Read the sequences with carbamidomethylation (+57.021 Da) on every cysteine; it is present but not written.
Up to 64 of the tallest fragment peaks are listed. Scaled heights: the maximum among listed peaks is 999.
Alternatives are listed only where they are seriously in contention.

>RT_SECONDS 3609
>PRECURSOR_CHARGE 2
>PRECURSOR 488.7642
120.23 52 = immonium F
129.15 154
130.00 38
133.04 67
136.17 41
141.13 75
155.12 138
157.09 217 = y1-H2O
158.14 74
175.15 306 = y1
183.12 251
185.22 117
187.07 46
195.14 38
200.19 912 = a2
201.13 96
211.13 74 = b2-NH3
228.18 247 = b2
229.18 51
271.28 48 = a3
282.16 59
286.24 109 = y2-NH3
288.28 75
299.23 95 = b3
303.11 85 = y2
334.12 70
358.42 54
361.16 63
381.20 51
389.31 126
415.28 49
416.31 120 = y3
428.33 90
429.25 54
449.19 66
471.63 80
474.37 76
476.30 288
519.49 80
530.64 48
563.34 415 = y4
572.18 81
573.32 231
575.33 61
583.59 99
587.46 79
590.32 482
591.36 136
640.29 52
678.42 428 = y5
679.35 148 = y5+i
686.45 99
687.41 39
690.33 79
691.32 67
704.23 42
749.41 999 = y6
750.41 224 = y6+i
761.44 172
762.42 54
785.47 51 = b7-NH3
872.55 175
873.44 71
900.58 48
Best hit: NLADFIQR 99%
Modified residues: none
Formula: C43H69N13O13
Monoisotopic mass: 975.5138 Da
Precursor mass error: +0.1 ppm
Intensity explained: 50%
Bond coverage: 6 of 7
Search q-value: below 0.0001
Neutral mass: 975.514 Da
Order taken from the database: N1-L2

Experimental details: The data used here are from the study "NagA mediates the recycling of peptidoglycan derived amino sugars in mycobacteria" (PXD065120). Biological source: Mycolicibacterium smegmatis. Peptides were produced with trypsin as the protease. Instrument of acquisition: Orbitrap Fusion. Expect fragment mass errors of up to 0.5 m/z.